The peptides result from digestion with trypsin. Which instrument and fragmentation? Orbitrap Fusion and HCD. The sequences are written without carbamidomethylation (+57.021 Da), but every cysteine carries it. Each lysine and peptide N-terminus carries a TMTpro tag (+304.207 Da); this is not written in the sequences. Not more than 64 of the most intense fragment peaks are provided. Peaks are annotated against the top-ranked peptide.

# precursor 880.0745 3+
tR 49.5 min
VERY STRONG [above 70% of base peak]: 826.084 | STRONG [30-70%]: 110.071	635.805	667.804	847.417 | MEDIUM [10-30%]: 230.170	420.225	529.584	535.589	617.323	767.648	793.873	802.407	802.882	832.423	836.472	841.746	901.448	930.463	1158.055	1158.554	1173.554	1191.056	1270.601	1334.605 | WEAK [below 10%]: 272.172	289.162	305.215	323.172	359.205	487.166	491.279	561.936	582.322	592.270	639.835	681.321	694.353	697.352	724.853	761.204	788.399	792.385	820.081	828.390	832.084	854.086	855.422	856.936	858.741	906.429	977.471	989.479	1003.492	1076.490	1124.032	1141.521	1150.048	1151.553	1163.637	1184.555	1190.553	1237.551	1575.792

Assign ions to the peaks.
| m/z | ion |
|---|---|
| 272.172 | y2 +PR |
| 359.205 | y3 +S |
| 1163.637 | y7 |
| 582.322 | y7^2 |
| 639.835 | y8^2 +D |
| 697.352 | y9^2 +D |
| 681.321 | b3 +M[+15.9949]ND |
| 828.390 | b4 +F |
| 1575.792 | y11-H3PO4 |
| 788.399 | y11-H3PO4^2 |
| 856.936 | y12-H3PO4^2 |
| 930.463 | y13-H3PO4^2 |
| 617.323 | b3-CH4SO |
| 901.448 | b5-CH4SO |
| 847.417 | p-H3PO4^3 |
| 858.741 | p-CH4SO^3 |
| 110.071 | immonium H |
| 305.215 | whole tag |

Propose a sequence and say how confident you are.
M[+15.9949]NDFHIS[+79.9663]DDEEKNSPR
P(correct): 0.99

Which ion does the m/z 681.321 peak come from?
For m/z 681.321, the assignment is b3: the first 3 residues (MND), charge 1+.

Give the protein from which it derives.
Microtubule-associated protein 9 (Map9, Q3TRR0), residues 73 to 88.